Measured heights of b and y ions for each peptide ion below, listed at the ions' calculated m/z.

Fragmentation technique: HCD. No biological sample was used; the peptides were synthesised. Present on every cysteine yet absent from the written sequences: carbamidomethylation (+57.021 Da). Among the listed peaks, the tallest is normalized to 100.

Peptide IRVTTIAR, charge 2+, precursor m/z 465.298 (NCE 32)
175.119: 100% <y1>
246.156: 7% <y2>
359.240: 4% <y3>
369.261: 4% <b3>
460.288: 5% <y4>
470.309: 4% <b4>
561.336: 16% <y5>
571.356: 42% <b5>
660.404: 44% <y6>
684.440: 35% <b6>
755.477: 32% <b7>

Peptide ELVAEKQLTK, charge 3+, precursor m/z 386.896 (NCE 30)
147.113: 58% <y1>
243.134: 9% <b2>
248.160: 22% <y2>
309.203: 6% <y5^2>
361.245: 15% <y3>
373.724: 10% <y6^2>
409.243: 100% <y7^2>
458.777: 38% <y8^2>
489.303: 17% <y4>
617.398: 37% <y5>
746.441: 26% <y6>
817.478: 22% <y7>

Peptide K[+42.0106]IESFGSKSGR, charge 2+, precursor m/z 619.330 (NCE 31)
175.119: 6% <y1>
232.140: 1% <y2>
284.197: 26% <b2>
319.172: 8% <y3>
413.239: 11% <b3>
447.267: 5% <y4>
477.736: 13% <y9^2>
500.271: 7% <b4>
534.278: 9% <y10^2>
591.321: 29% <y6>
738.389: 18% <y7>
825.421: 40% <y8>
954.464: 100% <y9>
1067.548: 15% <y10>

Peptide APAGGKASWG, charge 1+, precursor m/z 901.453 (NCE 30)
169.097: 22% <b2>
297.156: 24% <b4>
354.177: 25% <b5>
482.272: 100% <b6>
548.283: 20% <y5>
553.309: 98% <b7>
605.304: 17% <y6>
640.341: 79% <b8>
662.326: 40% <y7>
826.421: 51% <b9>
830.416: 33% <y9>

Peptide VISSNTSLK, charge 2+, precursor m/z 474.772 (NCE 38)
147.113: 16% <y1>
213.160: 16% <b2>
260.197: 15% <y2>
347.229: 25% <y3>
448.277: 17% <y4>
562.320: 9% <y5>
649.352: 16% <y6>
736.384: 100% <y7>
849.468: 13% <y8>

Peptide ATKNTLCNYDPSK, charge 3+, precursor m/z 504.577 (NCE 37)
147.113: 27% <y1>
173.092: 7% <b2>
234.145: 21% <y2>
258.642: 1% <b5^2>
301.187: 16% <b3>
331.198: 100% <y3>
415.230: 6% <b4>
446.225: 14% <y4>
516.278: 19% <b5>
609.288: 9% <y5>
629.362: 6% <b6>
670.319: 3% <y11^2>
723.331: 14% <y6>
883.361: 15% <y7>
903.435: 2% <b8>
996.445: 2% <y8>
1097.493: 2% <y9>
1211.536: 2% <y10>

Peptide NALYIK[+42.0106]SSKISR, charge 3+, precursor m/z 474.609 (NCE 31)
175.119: 9% <y1>
186.087: 33% <b2>
262.151: 9% <y2>
295.685: 1% <y5^2>
299.171: 20% <b3>
339.201: 5% <y6^2>
375.235: 14% <y3>
424.253: 73% <y7^2>
480.795: 72% <y8^2>
503.330: 8% <y4>
562.327: 100% <y9^2>
590.362: 20% <y5>
618.869: 46% <y10^2>
654.388: 8% <y11^2>
677.394: 79% <y6>
847.500: 78% <y7>
960.584: 27% <y8>
1123.647: 2% <y9>

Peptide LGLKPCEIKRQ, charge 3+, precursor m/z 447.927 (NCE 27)
147.076: 5% <y1>
171.113: 6% <b2>
272.682: 7% <y4^2>
303.178: 2% <y2>
399.713: 1% <b7^2>
431.272: 6% <y3>
465.745: 32% <y7^2>
529.792: 24% <y8^2>
544.357: 4% <y4>
586.334: 16% <y9^2>
598.353: 1% <b10^2>
614.845: 100% <y10^2>
673.399: 2% <y5>
798.418: 7% <b7>
833.430: 1% <y6>
930.483: 21% <y7>